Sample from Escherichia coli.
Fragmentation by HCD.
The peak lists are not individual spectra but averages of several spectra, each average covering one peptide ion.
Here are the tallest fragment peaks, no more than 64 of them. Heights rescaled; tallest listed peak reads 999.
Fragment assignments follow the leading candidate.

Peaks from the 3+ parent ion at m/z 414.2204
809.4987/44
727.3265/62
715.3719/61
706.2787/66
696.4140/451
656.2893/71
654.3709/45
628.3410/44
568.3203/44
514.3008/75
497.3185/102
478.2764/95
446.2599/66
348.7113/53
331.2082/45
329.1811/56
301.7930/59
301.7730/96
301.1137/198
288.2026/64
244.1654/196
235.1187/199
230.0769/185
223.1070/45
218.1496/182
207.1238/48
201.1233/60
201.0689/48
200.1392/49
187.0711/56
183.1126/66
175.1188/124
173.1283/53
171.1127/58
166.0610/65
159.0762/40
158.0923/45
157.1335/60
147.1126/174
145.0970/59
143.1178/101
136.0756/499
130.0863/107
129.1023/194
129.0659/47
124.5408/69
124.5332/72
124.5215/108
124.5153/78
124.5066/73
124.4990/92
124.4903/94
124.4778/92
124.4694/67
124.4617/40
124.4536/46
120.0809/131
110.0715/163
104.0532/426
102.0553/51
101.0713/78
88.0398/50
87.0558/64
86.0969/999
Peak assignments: {"86.0969": "imm L/I", "87.0558": "imm N", "88.0398": "imm D", "101.0713": "imm Q", "104.0532": "imm M", "129.1023": "y1-H2O", "130.0863": "y1-NH3", "147.1126": "y1", "200.1392": "y2-H2O", "201.1233": "y2-NH3", "218.1496": "y2", "301.1137": "int. NDA", "329.1811": "y3-NH3", "348.7113": "y6²⁺", "696.4140": "y6", "809.4987": "y7"}
Match: MNDAIPRPQAK [highly likely, 90%]
Modified residues: none | Calculated mass: 1239.6394 Da | Backbone bonds with an ion: 4 of 10 | From protein: Putrescine transport ATP-binding protein PotG (potG, P31134) | Stretches of unproven order: M1-A4, P6-Q9